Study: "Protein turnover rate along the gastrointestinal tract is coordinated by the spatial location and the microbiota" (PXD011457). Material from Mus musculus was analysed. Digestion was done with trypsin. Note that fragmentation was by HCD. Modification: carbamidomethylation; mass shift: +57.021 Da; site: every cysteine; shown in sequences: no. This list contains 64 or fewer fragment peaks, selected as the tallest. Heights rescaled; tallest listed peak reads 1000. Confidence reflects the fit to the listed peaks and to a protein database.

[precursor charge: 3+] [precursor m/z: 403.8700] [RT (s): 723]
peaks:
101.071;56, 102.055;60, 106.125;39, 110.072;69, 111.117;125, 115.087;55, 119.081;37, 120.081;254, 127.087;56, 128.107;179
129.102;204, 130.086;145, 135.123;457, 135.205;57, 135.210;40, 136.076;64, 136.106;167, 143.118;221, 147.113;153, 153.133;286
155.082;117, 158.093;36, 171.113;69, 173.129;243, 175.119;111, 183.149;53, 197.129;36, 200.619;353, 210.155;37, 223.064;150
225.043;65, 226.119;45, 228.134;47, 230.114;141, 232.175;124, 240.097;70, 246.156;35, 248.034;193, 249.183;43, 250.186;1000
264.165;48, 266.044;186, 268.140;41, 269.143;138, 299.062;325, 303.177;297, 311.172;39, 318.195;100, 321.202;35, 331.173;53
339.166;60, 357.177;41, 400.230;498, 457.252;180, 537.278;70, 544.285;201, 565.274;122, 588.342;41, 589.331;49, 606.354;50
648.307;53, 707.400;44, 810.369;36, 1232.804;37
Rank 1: SSRSFTSGPGAR
P(correct): 99%
Elemental formula: C49H80N18O18 | Calculated monoisotopic mass: 1208.5898 Da | Intensity explained: 28% | Cleavages seen: 8 of 11 | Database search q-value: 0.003 | Stretches of unproven order: S1-R3, S4-F5
Peak annotations: y1+ at 175.119; y2+ at 246.156; y3+ at 303.177; y4+ at 400.230; y4++ at 200.619; y5+ at 457.252; y6+ at 544.285; b3+ at 331.173; b5+ at 565.274; b8+ at 810.369; y1-NH3+ at 158.093; b6-H2O+ at 648.307; a5+ at 537.278; int(PGA) at 226.119; imm(F) at 120.081